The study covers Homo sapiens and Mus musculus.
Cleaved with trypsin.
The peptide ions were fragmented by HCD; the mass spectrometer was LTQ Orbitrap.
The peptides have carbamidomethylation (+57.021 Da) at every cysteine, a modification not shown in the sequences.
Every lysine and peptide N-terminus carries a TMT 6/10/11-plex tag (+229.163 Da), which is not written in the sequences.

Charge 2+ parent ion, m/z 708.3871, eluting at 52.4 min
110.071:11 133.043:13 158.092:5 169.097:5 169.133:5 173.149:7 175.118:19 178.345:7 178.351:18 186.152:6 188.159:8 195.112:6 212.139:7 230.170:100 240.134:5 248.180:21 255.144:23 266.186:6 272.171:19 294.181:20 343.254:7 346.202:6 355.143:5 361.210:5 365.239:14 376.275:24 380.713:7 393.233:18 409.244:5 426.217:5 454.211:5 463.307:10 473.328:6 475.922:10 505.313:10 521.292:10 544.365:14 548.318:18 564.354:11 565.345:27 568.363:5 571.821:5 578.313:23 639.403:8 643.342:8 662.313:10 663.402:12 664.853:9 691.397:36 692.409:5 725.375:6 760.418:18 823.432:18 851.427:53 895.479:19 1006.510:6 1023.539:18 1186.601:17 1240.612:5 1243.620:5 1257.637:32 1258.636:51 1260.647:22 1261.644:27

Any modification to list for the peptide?
No, none.

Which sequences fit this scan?
YQGLCPPVPR
Estimated probability: 99%

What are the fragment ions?
- intact tag, 230.17
- b5, 851.43
- b4, 691.40
- y5, 565.35
- b3, 578.31
- y2-NH3, 255.14
- internal PPV, 294.18
- y1, 175.12
- y8, 895.48
- y2, 272.17
- y9, 1023.54
- b1, 393.23
- a5, 823.43
- y5-NH3, 548.32
- a1, 365.24
- imm. C(cam), 133.04
- a4, 663.40
- b2, 521.29
- y6, 725.38
- y9-NH3, 1006.51
- internal CPP, 355.14
- y1-NH3, 158.09
- internal CPPV, 454.21